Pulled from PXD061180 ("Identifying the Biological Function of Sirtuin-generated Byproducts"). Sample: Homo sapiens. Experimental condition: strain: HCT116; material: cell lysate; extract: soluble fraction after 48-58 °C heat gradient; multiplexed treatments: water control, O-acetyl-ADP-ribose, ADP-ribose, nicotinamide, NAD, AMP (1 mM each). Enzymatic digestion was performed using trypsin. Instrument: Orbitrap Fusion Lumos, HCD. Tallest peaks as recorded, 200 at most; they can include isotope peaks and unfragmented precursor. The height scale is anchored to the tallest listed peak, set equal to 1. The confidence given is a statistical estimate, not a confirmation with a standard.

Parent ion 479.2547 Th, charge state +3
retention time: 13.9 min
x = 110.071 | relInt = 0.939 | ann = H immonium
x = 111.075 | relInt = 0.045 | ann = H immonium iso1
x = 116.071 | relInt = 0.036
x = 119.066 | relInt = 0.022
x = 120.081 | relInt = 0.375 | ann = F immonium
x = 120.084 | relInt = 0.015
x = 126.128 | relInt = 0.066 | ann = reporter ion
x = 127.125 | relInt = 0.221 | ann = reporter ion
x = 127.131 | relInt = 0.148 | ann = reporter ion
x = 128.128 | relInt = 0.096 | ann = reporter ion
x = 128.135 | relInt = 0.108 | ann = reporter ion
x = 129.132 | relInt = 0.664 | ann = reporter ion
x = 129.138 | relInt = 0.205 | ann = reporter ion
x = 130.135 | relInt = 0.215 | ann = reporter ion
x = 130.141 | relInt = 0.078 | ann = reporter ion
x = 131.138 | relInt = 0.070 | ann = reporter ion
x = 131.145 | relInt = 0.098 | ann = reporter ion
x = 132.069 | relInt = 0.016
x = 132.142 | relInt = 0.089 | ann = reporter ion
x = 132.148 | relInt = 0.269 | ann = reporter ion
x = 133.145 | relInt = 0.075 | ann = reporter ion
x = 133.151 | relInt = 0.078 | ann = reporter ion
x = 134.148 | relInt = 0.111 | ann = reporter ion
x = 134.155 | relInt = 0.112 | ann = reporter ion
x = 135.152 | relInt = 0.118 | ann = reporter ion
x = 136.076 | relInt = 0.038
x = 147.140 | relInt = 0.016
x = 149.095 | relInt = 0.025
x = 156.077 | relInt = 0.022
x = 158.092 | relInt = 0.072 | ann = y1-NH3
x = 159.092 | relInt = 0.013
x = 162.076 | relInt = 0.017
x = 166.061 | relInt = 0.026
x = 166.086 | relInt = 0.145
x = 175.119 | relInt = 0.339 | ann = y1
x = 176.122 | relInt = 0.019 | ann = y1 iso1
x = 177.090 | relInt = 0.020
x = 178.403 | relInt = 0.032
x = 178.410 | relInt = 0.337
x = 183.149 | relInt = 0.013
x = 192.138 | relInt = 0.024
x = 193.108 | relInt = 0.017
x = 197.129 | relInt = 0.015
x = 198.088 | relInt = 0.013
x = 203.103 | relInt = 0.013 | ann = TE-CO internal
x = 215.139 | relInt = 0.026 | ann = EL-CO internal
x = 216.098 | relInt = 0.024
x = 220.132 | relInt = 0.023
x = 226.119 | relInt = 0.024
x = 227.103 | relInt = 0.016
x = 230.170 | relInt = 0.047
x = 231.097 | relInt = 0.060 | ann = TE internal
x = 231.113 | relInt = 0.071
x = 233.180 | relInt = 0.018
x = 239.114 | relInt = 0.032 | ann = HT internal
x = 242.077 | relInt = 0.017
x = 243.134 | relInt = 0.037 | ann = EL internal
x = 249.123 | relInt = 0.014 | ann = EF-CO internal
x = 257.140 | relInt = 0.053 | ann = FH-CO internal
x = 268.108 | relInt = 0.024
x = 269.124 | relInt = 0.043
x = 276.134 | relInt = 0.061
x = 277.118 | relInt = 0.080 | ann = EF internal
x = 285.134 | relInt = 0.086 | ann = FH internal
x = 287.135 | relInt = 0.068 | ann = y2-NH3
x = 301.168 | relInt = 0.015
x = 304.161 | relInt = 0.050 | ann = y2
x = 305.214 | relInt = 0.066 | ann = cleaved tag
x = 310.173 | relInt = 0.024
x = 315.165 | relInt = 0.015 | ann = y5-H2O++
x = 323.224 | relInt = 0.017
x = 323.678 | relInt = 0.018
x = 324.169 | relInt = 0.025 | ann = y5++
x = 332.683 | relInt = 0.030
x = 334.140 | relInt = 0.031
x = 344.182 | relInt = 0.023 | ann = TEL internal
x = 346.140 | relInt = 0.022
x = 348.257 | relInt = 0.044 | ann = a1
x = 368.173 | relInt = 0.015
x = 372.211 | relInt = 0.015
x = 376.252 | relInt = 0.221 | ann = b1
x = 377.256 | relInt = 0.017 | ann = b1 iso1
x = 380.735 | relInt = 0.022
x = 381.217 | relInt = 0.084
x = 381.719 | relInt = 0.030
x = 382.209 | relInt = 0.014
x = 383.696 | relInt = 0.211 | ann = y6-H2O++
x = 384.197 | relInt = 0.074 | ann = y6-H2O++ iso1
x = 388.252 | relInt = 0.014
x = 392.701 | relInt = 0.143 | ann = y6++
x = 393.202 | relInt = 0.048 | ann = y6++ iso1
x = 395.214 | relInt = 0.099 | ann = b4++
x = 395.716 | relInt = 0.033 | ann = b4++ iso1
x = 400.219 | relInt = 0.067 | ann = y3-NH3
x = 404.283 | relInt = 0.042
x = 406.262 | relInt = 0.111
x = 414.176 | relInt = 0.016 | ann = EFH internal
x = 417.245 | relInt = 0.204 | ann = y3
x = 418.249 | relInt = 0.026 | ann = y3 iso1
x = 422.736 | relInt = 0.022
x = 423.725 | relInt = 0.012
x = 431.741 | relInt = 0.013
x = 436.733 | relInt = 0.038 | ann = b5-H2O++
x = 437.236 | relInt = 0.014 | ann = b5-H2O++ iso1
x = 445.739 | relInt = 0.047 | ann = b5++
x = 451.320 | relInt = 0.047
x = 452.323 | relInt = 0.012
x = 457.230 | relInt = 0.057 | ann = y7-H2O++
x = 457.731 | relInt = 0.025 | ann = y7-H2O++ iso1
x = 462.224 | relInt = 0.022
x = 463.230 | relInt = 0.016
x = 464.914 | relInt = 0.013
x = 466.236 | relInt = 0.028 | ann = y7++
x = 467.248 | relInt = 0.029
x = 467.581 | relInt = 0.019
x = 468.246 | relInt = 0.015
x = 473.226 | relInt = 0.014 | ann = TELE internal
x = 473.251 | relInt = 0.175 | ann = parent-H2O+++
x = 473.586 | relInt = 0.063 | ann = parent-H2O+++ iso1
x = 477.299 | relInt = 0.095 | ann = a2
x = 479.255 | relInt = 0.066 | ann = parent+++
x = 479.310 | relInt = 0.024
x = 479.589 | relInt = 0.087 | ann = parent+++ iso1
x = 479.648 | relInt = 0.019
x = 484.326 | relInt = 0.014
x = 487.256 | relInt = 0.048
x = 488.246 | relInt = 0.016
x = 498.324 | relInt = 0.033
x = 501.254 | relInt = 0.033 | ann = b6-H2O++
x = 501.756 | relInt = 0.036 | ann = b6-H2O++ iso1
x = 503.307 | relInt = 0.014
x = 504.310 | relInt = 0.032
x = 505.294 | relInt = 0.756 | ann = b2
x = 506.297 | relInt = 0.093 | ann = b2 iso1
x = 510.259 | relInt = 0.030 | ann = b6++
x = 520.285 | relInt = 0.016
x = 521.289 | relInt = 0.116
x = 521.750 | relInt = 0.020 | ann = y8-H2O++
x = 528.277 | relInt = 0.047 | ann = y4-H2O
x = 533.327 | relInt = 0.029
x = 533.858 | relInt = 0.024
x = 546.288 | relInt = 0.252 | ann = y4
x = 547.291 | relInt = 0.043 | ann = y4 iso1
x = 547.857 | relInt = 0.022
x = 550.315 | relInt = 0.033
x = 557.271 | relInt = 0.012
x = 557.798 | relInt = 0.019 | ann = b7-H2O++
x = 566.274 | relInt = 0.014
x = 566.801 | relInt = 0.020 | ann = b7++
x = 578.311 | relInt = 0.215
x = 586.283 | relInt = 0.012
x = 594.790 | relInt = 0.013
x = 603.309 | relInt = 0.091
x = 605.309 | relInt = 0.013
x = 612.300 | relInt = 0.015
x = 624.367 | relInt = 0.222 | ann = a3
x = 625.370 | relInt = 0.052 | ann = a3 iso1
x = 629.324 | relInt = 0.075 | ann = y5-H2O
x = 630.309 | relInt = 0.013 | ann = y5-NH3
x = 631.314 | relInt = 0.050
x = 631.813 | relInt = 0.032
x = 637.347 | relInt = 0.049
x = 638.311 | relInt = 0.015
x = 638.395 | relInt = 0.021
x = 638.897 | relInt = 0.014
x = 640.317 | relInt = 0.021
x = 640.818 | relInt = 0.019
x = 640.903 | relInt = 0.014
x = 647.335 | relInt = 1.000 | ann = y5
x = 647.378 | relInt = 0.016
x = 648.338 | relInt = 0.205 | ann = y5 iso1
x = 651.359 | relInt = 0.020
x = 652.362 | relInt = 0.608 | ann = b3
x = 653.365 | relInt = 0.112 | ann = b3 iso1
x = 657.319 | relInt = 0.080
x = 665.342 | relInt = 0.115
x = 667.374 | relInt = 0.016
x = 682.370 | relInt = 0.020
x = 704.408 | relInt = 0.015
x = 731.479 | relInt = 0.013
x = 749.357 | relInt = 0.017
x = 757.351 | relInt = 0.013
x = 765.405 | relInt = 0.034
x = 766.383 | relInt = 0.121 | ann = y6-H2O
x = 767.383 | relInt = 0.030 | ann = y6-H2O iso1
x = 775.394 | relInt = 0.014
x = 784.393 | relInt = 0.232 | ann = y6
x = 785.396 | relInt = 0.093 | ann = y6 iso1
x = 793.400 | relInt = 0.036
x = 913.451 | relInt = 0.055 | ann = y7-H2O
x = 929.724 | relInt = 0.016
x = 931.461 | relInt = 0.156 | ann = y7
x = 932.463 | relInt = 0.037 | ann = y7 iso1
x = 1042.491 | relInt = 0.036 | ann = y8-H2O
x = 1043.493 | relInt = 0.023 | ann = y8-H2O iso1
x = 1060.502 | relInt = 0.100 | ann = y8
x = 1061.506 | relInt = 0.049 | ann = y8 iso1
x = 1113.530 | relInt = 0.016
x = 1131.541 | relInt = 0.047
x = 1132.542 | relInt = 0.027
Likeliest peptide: (tmtpro)-AEFHTELER
Probability: 99%
Mods: a TMTpro tag on the N-terminus; Monoisotopic mass: 1434.7428 Da; Share of listed intensity explained: 77%; Backbone bonds with an ion: 8 of 8; Protein match: 26S proteasome non-ATPase regulatory subunit 8 (PSMD8, P48556); Residues: 206-214; Termini: one end was not made by the enzyme; Order not shown by the fragments: none